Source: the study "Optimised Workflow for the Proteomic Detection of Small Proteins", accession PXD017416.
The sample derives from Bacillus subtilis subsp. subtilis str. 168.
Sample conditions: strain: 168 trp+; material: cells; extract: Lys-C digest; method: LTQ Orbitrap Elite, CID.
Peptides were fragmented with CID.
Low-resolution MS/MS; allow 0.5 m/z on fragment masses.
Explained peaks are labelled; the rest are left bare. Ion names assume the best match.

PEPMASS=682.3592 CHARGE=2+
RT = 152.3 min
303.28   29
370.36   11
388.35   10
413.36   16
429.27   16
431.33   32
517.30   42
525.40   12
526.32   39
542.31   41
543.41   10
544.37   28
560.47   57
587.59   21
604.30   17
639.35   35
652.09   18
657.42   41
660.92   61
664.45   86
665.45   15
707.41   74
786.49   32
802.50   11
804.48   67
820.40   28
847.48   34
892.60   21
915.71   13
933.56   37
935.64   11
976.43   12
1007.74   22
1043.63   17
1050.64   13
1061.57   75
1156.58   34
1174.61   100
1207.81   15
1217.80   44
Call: none found